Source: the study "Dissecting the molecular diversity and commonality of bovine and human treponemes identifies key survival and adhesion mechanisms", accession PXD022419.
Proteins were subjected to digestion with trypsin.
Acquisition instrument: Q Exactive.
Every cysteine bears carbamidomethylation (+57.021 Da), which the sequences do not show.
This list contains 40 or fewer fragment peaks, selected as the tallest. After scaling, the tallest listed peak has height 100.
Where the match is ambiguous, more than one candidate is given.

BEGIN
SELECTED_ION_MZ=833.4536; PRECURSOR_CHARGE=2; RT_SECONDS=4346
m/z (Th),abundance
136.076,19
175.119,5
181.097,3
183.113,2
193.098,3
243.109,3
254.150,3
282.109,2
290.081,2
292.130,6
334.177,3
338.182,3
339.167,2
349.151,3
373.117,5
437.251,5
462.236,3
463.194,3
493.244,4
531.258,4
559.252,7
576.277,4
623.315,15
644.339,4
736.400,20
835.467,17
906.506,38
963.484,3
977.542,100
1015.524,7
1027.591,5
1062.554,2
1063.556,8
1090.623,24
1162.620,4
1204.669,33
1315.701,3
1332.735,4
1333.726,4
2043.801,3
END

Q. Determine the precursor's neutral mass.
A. M = (m/z − 1.00728) × 2 = 1664.893 Da.

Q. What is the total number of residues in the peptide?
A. It has 15 residues.

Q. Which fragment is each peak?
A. 175.119 (y1), 338.182 (y2), 437.251 (y3), 623.315 (y5), 736.400 (y6), 835.467 (y7), 906.506 (y8), 977.542 (y9), 1090.623 (y10), 1204.669 (y11), 1332.735 (y12), 334.177 (b3), 462.236 (b4), 576.277 (b5), 1315.701 (y12-NH3), 559.252 (b5-NH3), 243.109 (int QN), 292.130 (int YQ), 349.151 (int GYQ), 463.194 (int GYQN), 136.076 (Y immonium)

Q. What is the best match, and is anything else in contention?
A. IGYQNIAAVIGEVYR
Chance of being right: 0.99